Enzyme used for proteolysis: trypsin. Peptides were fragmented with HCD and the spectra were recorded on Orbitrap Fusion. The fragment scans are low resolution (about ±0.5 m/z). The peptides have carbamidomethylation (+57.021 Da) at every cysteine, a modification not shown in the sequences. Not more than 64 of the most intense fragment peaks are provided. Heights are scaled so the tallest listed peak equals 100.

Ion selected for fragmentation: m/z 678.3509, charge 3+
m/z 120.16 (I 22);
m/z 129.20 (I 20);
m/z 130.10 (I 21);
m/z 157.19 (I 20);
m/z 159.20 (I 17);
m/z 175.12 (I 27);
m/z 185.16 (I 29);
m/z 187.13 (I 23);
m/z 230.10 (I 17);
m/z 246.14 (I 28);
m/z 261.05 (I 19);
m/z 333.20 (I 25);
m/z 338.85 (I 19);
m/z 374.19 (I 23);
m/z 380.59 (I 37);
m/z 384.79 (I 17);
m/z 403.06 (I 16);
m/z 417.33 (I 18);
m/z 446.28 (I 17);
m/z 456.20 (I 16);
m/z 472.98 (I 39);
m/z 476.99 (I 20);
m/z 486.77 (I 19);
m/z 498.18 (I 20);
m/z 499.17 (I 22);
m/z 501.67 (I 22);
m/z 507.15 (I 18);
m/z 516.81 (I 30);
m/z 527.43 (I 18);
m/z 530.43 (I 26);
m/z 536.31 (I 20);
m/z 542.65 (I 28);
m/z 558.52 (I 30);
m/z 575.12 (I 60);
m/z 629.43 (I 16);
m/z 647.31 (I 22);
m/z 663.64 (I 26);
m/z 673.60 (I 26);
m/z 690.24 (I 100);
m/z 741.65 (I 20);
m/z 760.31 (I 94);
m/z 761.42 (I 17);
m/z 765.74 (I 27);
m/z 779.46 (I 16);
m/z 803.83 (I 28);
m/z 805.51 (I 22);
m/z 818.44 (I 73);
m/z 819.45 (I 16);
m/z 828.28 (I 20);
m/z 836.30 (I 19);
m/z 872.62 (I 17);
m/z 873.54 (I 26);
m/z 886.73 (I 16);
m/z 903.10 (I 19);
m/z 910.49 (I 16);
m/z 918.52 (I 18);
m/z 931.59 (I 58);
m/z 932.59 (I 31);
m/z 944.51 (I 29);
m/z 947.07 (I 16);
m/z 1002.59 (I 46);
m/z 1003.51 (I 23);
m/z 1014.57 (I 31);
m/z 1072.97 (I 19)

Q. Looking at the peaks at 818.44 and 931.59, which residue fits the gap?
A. The observed gap, 113.15, agrees with the residue mass of leucine or isoleucine (L/I), 113.08.

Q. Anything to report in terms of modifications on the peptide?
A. The answer is no.

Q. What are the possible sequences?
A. ASPSMAPYILAIQDELSAR - firm

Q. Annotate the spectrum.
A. 690.24 y(6), 818.44 y(7), 931.59 y(8), 1002.59 y(9), 932.59 y(8) M+1, 558.52 y(10)++, 246.14 y(2), 175.12 y(1), 333.20 y(3), 1003.51 y(9) M+1, 918.52 b(9), 446.28 y(4), 159.20 b(2), 819.45 y(7) M+1, 456.20 b(5)-H2O

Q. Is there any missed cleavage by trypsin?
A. Missed cleavages: none.

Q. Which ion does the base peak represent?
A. It is y(6) at m/z 690.24: the last 6 residues (DELSAR), charge 1+.

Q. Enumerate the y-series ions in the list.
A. y1, y2, y3, y4, y6, y7, y8, y9 and y10.

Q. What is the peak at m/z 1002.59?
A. Ion: y(9). m/z: 1002.59. Corresponds to the last 9 residues (AIQDELSAR), charge 1+.